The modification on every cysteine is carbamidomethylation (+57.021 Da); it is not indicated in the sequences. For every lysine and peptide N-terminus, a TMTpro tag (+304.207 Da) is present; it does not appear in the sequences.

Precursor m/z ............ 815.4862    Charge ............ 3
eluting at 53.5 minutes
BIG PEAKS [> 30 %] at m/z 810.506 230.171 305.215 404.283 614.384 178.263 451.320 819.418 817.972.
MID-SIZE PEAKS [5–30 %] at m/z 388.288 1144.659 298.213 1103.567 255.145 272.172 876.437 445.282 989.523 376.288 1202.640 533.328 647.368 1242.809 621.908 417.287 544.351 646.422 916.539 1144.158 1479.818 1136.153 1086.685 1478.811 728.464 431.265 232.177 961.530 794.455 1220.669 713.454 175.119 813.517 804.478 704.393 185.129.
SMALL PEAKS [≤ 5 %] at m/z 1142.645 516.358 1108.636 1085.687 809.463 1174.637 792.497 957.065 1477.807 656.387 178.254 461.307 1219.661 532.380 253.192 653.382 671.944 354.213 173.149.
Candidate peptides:
1. VENGDGINVKPVYK (0.75)
2. VENGDGLNVKPVYK (0.20)
The I/L forms fit the peaks equally well.
Peak identities, assuming the first: 305.22 = whole tag; 376.29 = a1; 404.28 = b1; 451.32 = y1; 532.38 = int VK; 533.33 = b2; 614.38 = y2; 621.91 = y5 2+; 646.42 = int NVK; 647.37 = b3; 704.39 = b4; 713.45 = y3; 728.46 = y7 2+; 792.50 = y4-H2O; 810.51 = y4; 813.52 = y9 2+; 817.97 = b10 2+; 819.42 = b5; 876.44 = b6; 961.53 = a7; 989.52 = b7; 1103.57 = b8; 1174.64 = a9; 1202.64 = b9; 1242.81 = y5

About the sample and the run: Sample organism: Mus musculus. Recorded for this sample: material: heart. The enzyme used for digestion was trypsin. Run on Orbitrap Fusion Lumos, fragmented with HCD.